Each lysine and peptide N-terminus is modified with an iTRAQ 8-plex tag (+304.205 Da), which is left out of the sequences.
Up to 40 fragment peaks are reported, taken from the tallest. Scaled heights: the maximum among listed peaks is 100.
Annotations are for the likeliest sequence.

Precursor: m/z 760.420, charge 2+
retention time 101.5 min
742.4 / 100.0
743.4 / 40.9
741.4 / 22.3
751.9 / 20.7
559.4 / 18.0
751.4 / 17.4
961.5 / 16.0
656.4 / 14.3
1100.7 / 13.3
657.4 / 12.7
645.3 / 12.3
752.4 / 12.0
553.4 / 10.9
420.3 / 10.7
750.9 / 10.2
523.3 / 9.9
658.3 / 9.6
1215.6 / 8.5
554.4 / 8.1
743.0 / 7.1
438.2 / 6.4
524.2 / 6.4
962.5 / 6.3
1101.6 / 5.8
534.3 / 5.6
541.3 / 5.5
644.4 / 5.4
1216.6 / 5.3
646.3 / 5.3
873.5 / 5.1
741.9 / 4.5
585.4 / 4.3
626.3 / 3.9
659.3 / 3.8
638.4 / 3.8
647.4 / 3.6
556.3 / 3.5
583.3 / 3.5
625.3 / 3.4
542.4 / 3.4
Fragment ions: 420.3 [b1], 534.3 [b2], 541.3 [y5-H2O], 559.4 [y5], 647.4 [b3], 656.4 [y6-H2O], 751.4 [parent-H2O++], 873.5 [y8], 961.5 [b6], 962.5 [b6 iso1], 1100.7 [y10], 1101.6 [y10 iso1]
Sequence: DNLAQDLATVR (good, 90%)
Mods: only the fixed ones | Chemical formula: C57[13C]7H110N19[15N]O22 | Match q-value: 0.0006 | Source protein: Glial fibrillary acidic protein (GFAP, P14136) | Position in protein: 142-152 | Measured neutral mass: 1518.825 Da | Order not fixed by the main ion series: A4-D6, L7-R11

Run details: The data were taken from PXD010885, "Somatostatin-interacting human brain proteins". Organism of origin: Homo sapiens. Sample conditions: material: brain frontal lobe extract; clinical group: non-dementia postmortem; extract: streptavidin affinity capture eluate with biotinylated somatostatin peptide baits; mixed baits: SST28, SST14, SST14Δ7–10 control. The proteins were cleaved with trypsin. Data were collected with CID fragmentation on Orbitrap Fusion ETD. Fragments were measured at unit resolution, so match them within 0.5 m/z.